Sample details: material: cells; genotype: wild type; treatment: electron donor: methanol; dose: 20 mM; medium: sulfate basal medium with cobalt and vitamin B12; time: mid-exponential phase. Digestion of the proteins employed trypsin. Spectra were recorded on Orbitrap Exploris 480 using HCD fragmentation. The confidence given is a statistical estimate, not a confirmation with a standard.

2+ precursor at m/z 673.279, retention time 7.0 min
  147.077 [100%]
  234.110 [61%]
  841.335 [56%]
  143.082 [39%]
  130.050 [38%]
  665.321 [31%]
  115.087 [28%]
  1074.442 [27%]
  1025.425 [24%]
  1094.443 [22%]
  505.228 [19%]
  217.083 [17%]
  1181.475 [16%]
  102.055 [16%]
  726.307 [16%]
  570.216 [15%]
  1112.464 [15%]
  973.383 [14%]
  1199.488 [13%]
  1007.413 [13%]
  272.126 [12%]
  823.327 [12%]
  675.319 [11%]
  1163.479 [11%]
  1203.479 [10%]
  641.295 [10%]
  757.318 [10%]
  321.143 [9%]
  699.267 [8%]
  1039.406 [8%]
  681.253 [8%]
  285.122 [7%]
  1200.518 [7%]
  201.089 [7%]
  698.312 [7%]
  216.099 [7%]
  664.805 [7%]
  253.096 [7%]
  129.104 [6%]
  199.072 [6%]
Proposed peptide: AAETSEHDPSSSQ, probability 99%
Elemental formula: C52H80N16O26 | Calculated monoisotopic mass: 1344.5430 Da | Intensity explained: 82% | Backbone bonds with an ion: 9 of 12 | Source protein: Phosphate-starvation-inducible E family protein (C3Y92_06085, A0A4P6HI60) | Position in protein: 153-165 | Measured neutral mass: 1344.543 Da
Fragment matches:
  147.077 [100%] (y1)
  234.110 [61%] (y2)
  841.335 [56%] (b8)
  143.082 [39%] (b2)
  130.050 [38%] (y1-NH3)
  665.321 [31%] (unassigned)
  115.087 [28%] (a2)
  1074.442 [27%] (y10)
  1025.425 [24%] (b10)
  1094.443 [22%] (b11-H2O)
  505.228 [19%] (y5)
  217.083 [17%] (y2-NH3)
  1181.475 [16%] (b12-H2O)
  102.055 [16%] (Imm-E)
  726.307 [16%] (b7)
  570.216 [15%] (unassigned)
  1112.464 [15%] (b11)
  973.383 [14%] (y9)
  1199.488 [13%] (b12)
  1007.413 [13%] (b10-H2O)
  272.126 [12%] (b3)
  823.327 [12%] (b8-H2O)
  675.319 [11%] (unassigned)
  1163.479 [11%] (unassigned)
  1203.479 [10%] (y11)
  641.295 [10%] (unassigned)
  757.318 [10%] (y7)
  321.143 [9%] (y3)
  699.267 [8%] (unassigned)
  1039.406 [8%] (unassigned)
  681.253 [8%] (unassigned)
  285.122 [7%] (unassigned)
  1200.518 [7%] (unassigned)
  201.089 [7%] (internal AE)
  698.312 [7%] (a7)
  216.099 [7%] (y2-H2O)
  664.805 [7%] (unassigned)
  253.096 [7%] (internal HD)
  129.104 [6%] (unassigned)
  199.072 [6%] (unassigned)